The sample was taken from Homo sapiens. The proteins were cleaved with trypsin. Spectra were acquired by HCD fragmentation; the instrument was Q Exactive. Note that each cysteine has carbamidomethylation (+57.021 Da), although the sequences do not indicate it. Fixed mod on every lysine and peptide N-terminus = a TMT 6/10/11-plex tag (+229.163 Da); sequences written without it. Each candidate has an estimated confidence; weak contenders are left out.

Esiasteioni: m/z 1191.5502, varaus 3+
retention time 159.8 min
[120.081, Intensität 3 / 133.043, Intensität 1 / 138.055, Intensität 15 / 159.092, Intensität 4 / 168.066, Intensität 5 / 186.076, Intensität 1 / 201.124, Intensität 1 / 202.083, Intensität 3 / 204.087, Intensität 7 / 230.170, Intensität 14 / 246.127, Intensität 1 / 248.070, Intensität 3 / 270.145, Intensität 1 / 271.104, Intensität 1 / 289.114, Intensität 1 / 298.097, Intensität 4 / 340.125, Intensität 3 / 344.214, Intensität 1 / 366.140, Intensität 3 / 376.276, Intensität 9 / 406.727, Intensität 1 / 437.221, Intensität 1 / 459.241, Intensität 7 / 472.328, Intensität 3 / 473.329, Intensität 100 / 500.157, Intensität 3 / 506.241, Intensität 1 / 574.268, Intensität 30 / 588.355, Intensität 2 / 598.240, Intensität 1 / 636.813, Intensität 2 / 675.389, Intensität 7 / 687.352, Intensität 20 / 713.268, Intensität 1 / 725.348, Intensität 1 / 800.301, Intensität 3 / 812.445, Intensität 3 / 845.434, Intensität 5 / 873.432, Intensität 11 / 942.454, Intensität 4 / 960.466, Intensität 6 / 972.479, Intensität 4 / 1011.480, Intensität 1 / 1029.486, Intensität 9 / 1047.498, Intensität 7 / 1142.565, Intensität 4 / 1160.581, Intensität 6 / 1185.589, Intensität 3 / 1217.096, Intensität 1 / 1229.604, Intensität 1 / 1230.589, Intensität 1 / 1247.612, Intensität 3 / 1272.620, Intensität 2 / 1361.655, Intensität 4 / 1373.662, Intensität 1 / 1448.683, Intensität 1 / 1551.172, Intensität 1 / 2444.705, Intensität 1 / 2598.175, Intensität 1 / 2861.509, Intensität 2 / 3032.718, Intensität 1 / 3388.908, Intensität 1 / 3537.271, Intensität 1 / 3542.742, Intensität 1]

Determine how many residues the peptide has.
The peptide has 28 residues.

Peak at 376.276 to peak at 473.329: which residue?
Subtraction gives 97.053, which matches the residue mass of proline (P) (97.053).

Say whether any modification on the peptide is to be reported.
No modification to report.

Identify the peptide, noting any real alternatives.
NDDLWSSLSNSCLESDFTSGGVCHSDPK (prob. 99%)

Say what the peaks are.
120.081 (imm. F) | 133.043 (imm. C(cam)) | 159.092 (imm. W) | 201.124 (int(SL)) | 202.083 (int(SN)) | 230.170 (tag ion) | 248.070 (int(SC)) | 271.104 (int(SNS-H2O)) | 289.114 (int(SNS)) | 298.097 (int(CH)) | 340.125 (int(HSD)) | 344.214 (b1) | 376.276 (y1) | 406.727 (y5(2+)) | 459.241 (b2) | 473.329 (y2) | 500.157 (int(CHSD)) | 574.268 (b3) | 588.355 (y3) | 636.813 (y10(2+)) | 675.389 (y4) | 687.352 (b4) | 812.445 (y5) | 845.434 (a5) | 873.432 (b5) | 942.454 (b6-H2O) | 960.466 (b6) | 972.479 (y6) | 1029.486 (b7-H2O) | 1047.498 (b7) | 1142.565 (b8-H2O) | 1160.581 (b8) | 1185.589 (y9) | 1229.604 (b9-H2O) | 1230.589 (b9-NH3) | 1247.612 (b9) | 1272.620 (y10) | 1361.655 (b10) | 1373.662 (y11) | 1448.683 (b11)

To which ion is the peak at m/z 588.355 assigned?
m/z 588.355 is due to y3, that is, the last 3 residues (DPK), charge 1+.

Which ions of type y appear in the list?
y1, y2, y3, y4, y5, y6, y9, y10 and y11.

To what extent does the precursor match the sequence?
The expected m/z is 1191.5485, making the error +1.4 ppm.